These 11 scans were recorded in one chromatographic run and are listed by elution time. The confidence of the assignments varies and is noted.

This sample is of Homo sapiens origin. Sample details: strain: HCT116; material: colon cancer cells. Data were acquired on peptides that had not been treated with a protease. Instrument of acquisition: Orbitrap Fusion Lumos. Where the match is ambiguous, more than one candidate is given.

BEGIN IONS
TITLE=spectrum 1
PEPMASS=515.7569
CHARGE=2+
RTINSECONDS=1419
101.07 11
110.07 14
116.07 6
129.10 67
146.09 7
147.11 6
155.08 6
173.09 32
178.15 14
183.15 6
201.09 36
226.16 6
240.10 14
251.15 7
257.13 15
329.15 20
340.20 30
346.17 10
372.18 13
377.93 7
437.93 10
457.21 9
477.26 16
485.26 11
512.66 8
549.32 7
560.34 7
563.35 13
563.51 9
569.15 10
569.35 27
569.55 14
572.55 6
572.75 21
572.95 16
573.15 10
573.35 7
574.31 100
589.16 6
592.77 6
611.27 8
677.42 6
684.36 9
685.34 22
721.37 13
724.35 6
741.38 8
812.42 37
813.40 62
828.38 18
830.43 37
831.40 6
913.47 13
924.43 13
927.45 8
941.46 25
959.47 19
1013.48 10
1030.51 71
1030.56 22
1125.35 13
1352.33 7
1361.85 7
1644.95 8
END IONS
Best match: AEQQPHHLA
Assignment confidence: 99%
Interpreted peaks:
101.07  immonium Q
110.07  immonium H
173.09  a2
201.09  b2
251.15  int(HL)
257.13  int(QQ)
329.15  b3
340.20  y3
372.18  int(PHH)
457.21  b4
477.26  y4
485.26  int(PHHL)
574.31  y5
685.34  y6-NH3
813.40  y7-NH3
828.38  b7
830.43  y7
913.47  a8
924.43  b8-NH3
941.46  b8
959.47  y8
1030.51  p

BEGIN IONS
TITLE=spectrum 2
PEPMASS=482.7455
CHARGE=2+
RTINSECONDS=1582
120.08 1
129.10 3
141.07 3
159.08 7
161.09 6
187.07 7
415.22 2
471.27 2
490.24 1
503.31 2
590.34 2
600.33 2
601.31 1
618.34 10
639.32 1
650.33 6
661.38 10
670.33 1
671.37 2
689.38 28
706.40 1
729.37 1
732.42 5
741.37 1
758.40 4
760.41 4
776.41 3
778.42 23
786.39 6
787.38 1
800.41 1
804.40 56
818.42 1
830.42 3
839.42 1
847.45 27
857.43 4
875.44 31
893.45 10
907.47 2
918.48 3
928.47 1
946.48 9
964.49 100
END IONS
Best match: GEKRFADAA
Assignment confidence: 99%
Interpreted peaks:
120.08  immonium F
159.08  a2
161.09  y2
187.07  b2
471.27  b4
490.24  int(RFAD)
503.31  int(KRFA)
590.34  a5
600.33  b5-H2O
601.31  b5-NH3
618.34  b5
650.33  y6
661.38  a6
671.37  b6-H2O
689.38  b6
760.41  y7-H2O
776.41  a7
778.42  y7
786.39  b7-H2O
787.38  b7-NH3
804.40  b7
847.45  a8
857.43  b8-H2O
875.44  b8
907.47  y8
964.49  p

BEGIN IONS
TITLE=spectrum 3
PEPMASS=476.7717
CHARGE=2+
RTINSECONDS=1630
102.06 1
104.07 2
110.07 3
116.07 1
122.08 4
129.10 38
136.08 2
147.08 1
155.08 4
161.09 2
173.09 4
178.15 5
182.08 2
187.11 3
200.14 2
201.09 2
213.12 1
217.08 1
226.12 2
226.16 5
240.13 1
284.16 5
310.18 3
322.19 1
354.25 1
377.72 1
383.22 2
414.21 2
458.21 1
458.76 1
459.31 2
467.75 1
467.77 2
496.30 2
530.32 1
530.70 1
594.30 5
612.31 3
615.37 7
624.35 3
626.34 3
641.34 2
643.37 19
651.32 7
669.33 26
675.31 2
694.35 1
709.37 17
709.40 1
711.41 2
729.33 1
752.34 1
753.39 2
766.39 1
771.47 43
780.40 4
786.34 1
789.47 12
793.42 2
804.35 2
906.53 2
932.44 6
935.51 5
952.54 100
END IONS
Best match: KRGPGFKY
Assignment confidence: 75%
Other contenders: something else (25%)
Interpreted peaks:
136.08  immonium Y
182.08  y1
310.18  y2
322.19  b6^2+
377.72  b7-NH3^2+
467.77  p-H2O^2+
496.30  b5
615.37  a6
626.34  b6-NH3
643.37  b6
771.47  b7
952.54  p

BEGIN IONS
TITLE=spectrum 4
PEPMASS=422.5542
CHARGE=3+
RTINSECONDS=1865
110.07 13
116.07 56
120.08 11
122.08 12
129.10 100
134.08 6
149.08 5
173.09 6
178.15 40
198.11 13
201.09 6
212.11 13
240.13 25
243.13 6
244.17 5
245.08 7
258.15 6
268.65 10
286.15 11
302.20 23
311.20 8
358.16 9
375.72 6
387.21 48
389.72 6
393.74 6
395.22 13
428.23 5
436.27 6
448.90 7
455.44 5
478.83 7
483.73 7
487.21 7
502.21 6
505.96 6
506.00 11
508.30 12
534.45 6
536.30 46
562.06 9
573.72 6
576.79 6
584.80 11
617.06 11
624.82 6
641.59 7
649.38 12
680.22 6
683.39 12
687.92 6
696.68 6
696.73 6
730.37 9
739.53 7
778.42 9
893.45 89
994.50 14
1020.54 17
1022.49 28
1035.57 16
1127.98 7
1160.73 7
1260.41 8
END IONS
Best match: REHILEDEKP
Assignment confidence: 99%
Interpreted peaks:
110.07  immonium H
116.07  y1
212.11  b3^2+
244.17  y2
268.65  b4^2+
286.15  b2
358.16  int(LED)
389.72  b6^2+
395.22  a3
487.21  int(LEDE)
502.21  int(EDEK)
508.30  a4
536.30  b4
649.38  b5
730.37  y6
778.42  b6
893.45  b7
994.50  a8
1022.49  b8

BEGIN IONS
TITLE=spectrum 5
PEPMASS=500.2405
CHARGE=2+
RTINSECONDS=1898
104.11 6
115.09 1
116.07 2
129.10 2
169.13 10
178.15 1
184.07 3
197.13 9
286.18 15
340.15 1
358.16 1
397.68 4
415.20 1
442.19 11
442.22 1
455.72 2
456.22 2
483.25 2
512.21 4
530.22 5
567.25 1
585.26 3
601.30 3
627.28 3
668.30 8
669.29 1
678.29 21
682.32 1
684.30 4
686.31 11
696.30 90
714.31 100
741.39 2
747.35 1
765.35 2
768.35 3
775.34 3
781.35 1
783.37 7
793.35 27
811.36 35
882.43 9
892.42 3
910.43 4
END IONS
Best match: EERDPSPVA
Assignment confidence: 99%
Interpreted peaks:
169.13  int(PV-CO)
197.13  int(PV)
286.18  y3
415.20  b3
455.72  b8^2+
456.22  int(RDPS)
512.21  b4-H2O
530.22  b4
627.28  b5
686.31  a6
696.30  b6-H2O
714.31  b6
741.39  y7
783.37  a7
793.35  b7-H2O
811.36  b7
882.43  a8
892.42  b8-H2O
910.43  b8

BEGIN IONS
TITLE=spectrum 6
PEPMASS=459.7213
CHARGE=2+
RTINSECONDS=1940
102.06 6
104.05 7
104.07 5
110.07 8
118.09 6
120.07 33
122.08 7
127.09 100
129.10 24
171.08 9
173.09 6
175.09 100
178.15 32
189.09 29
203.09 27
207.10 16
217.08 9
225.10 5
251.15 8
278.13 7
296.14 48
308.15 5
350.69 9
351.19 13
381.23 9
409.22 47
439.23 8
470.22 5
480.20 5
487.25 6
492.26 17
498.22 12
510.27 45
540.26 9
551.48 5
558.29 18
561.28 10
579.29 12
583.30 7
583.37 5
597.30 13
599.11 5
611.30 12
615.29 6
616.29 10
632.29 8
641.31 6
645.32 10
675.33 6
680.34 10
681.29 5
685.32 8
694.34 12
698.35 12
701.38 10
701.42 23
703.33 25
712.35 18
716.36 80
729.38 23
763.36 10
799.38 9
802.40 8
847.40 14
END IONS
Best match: AMASHLTST
Assignment confidence: 99%
Interpreted peaks:
102.06  y1-H2O
104.05  immonium M
110.07  immonium H
120.07  y1
175.09  a2
189.09  y2-H2O
203.09  b2
207.10  y2
278.13  int(ASH-H2O)
296.14  int(ASH)
308.15  y3
409.22  int(ASHL)
439.23  int(SHLT)
470.22  a5
480.20  b5-H2O
498.22  b5
558.29  y5
583.30  a6
611.30  b6
645.32  y6
694.34  b7-H2O
698.35  y7-H2O
712.35  b7
716.36  y7
799.38  b8
847.40  y8

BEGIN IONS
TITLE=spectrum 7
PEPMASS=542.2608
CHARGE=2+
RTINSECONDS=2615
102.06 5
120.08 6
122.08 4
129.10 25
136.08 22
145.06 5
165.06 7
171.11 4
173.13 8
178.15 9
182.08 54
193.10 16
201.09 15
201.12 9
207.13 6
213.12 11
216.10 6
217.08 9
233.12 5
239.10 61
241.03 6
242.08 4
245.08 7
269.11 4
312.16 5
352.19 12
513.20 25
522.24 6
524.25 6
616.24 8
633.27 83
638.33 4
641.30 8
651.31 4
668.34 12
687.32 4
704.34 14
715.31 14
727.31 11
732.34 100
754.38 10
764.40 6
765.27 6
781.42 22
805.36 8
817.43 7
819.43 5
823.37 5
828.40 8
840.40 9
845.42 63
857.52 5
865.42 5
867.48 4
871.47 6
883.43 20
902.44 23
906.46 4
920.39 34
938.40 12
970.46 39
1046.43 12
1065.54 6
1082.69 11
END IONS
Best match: KM[+15.9949]DNQVLGY
Assignment confidence: 99%
Interpreted peaks:
136.08  immonium Y
171.11  int(LG)
182.08  y1
239.10  y2
352.19  y3
616.24  b5-NH3
633.27  b5
668.34  b6-CH4SO
704.34  a6
715.31  b6-NH3
732.34  b6
781.42  b7-CH4SO
817.43  a7
828.40  b7-NH3
845.42  b7
902.44  b8
938.40  y8-NH3

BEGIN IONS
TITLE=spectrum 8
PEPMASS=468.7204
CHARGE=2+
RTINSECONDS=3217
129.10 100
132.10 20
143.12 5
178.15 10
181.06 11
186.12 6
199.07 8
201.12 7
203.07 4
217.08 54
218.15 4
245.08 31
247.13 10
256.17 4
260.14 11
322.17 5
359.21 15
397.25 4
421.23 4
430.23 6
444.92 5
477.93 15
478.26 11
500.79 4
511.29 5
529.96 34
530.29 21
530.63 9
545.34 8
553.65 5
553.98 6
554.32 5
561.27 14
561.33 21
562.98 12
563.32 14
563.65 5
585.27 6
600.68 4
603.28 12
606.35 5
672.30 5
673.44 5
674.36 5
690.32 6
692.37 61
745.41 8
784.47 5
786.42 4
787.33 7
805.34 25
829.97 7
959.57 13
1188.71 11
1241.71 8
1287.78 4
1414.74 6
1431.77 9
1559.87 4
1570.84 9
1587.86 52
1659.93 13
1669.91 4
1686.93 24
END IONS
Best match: DEMKVSDL
Assignment confidence: 99%
Interpreted peaks:
132.10  y1
217.08  a2
245.08  b2
247.13  y2
359.21  int(MKV)
430.23  int(KVSD)
561.33  y5
585.27  b5-H2O
603.28  b5
672.30  b6-H2O
674.36  y6-H2O
690.32  b6
692.37  y6
787.33  b7-H2O
805.34  b7

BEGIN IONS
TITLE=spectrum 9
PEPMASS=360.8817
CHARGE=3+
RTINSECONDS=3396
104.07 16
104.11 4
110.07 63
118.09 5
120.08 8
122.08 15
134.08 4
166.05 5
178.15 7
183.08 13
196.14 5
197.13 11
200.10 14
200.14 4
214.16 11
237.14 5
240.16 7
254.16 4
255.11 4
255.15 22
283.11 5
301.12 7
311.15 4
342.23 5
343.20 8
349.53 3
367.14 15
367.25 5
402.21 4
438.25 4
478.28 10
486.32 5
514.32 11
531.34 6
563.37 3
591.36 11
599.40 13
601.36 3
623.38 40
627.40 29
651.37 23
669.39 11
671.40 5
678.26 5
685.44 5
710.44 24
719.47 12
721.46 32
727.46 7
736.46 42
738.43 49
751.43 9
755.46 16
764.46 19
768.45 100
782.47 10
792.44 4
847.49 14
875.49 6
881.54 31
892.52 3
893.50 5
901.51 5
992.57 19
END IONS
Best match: AQLPRIFHV
Assignment confidence: 99%
Interpreted peaks:
110.07  immonium H
118.09  y1
120.08  immonium F
183.08  b2-NH3
200.10  b2
237.14  y2-H2O
255.15  y2
367.25  int(LPR)
402.21  y3
514.32  int(PRIF)
651.37  int(PRIFH)
671.40  y5
751.43  y6-NH3
768.45  y6
881.54  y7
992.57  y8-NH3

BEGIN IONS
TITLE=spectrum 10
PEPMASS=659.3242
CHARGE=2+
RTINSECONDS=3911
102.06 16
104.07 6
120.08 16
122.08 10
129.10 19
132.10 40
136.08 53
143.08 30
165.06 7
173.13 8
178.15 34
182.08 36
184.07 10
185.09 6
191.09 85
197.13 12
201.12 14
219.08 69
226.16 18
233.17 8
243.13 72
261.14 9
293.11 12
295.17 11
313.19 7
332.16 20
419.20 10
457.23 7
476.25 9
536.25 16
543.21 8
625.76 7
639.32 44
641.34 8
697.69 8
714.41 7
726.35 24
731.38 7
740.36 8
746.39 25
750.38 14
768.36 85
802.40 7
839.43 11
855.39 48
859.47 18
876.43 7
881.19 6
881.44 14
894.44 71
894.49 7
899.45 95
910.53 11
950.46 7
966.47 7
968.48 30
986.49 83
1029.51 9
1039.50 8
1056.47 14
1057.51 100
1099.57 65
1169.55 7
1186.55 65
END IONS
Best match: SMLSPKSYYEL
Assignment confidence: 99%
Interpreted peaks:
102.06  immonium E
132.10  y1
136.08  immonium Y
173.13  int(LS-CO)
185.09  int(SP)
191.09  a2
201.12  int(LS)
219.08  b2
226.16  int(PK)
243.13  y2-H2O
261.14  y2
293.11  int(YE)
313.19  int(SPK)
332.16  b3
419.20  b4
476.25  int(PKSY)
543.21  int(SYYE)
639.32  int(PKSYY)
731.38  b7
768.36  int(PKSYYE)
802.40  y6
876.43  b8-H2O
881.44  y7-H2O
894.44  b8
899.45  y7
968.48  y8-H2O
986.49  y8
1029.51  a9
1039.50  b9-H2O
1057.51  b9
1099.57  y9
1186.55  b10

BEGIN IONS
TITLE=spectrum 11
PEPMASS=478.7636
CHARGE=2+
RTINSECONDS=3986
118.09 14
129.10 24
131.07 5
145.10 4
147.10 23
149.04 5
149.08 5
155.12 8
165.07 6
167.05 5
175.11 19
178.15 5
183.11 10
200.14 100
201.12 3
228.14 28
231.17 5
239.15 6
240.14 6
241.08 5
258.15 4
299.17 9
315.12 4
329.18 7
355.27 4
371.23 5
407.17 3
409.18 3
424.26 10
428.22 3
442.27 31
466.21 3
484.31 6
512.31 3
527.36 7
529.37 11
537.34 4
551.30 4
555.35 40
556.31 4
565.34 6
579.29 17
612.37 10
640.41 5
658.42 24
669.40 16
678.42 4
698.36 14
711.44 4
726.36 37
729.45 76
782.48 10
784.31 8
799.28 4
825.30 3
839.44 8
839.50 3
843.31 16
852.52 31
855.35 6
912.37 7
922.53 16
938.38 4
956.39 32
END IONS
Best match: AEHAGLFLV
Assignment confidence: 90%
Interpreted peaks:
118.09  y1
231.17  y2
409.18  b4
466.21  b5
551.30  a6
579.29  b6
698.36  a7
726.36  b7
839.44  b8
Further peaks fit a co-eluting peptide: NLAEKLIGV, 2+, precursor 478.79. Ions: y2 175.11, b2 228.14, b3 299.17, b4 428.22, y5 529.37, b5 556.31, y6 658.42, b6 669.40, y7 729.45, b7 782.48, b8 839.50